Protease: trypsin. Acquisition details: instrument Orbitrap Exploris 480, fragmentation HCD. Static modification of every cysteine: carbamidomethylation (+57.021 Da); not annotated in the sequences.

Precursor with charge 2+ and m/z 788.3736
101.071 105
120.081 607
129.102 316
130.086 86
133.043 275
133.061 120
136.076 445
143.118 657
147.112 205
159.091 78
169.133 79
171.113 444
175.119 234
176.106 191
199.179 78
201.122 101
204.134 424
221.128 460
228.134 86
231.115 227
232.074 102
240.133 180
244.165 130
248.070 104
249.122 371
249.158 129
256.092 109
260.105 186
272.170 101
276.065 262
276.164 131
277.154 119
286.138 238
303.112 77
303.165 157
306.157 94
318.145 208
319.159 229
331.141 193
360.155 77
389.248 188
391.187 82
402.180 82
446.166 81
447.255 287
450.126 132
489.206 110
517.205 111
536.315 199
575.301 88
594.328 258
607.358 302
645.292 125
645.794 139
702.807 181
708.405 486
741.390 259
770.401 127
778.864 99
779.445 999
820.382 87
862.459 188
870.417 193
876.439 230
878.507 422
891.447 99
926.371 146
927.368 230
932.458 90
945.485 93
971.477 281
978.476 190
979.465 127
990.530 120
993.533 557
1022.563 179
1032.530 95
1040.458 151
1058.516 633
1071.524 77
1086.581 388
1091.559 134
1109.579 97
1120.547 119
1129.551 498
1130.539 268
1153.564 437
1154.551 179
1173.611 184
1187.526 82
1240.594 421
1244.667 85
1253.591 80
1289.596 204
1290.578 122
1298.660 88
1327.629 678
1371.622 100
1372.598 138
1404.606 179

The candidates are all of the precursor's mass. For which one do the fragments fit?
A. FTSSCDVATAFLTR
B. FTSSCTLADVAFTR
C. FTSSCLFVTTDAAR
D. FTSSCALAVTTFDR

Answer: A
b and y ions matched: 14 for A, 7 for B, 6 for C and 6 for D.

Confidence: very strong
Fragment assignments: 175.119 is y1; 276.164 is y2; 389.248 is y3; 536.315 is y4; 607.358 is y5; 708.405 is y6; 779.445 is y7; 878.507 is y8; 993.533 is y9; 1153.564 is y10; 1240.594 is y11; 1327.629 is y12; 249.122 is b2; 1187.526 is b11; 231.115 is b2-H2O; 318.145 is b3-H2O; 221.128 is a2; 286.138 is int. DVA; 446.166 is int. CDVA; 450.126 is int. SSCD; 120.081 is immonium F; 133.043 is immonium C(cam)